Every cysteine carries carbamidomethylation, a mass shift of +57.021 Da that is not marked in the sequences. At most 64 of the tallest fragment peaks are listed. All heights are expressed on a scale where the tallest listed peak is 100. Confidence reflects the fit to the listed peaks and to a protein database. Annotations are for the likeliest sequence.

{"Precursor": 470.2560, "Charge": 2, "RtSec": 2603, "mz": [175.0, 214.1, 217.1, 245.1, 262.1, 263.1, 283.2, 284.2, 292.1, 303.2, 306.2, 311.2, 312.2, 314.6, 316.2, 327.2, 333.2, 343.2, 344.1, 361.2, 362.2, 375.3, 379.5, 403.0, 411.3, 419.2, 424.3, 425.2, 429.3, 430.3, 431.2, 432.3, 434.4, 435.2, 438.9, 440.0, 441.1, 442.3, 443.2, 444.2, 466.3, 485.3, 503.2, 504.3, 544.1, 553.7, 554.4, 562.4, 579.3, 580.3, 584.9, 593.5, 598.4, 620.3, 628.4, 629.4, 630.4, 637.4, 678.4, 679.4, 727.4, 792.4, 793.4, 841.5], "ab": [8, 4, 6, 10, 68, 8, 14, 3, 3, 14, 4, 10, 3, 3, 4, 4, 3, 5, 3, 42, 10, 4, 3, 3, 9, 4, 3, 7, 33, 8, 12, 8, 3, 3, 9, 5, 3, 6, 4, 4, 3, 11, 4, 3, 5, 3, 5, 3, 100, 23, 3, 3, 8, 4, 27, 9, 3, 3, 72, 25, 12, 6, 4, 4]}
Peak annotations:
y1	175.0
b2-17	245.1
b2	262.1
y2	303.2
a3	333.2
b3-18	343.2
b3	361.2
b3 isotope	362.2
y3	466.3
y4	579.3
y4 isotope	580.3
b5-17	620.3
b5	637.4
y5	678.4
y5 isotope	679.4
y6	792.4
y6 isotope	793.4
Proposed peptides:
1. FNVLYQR	99%
Calculated monoisotopic mass: 938.4974 Da
Precursor mass error: +0.0 ppm
Intensity explained: 57%
Bonds covered: 6 of 6
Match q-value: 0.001
Protein: Cytochrome P450 (TCDM_06603, V5AWA4)
Protein positions: 113-119
Observed mass: 938.497 Da
Stretches of unproven order: none

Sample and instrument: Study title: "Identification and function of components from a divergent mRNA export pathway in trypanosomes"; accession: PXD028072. The sample was sourced from Trypanosoma cruzi Dm28c. Recorded for this sample: strain: Dm28c; genotype: wild type. Protein digestion was performed with trypsin. Instrument | LTQ Orbitrap XL ETD. Fragment tolerance: 0.5 m/z.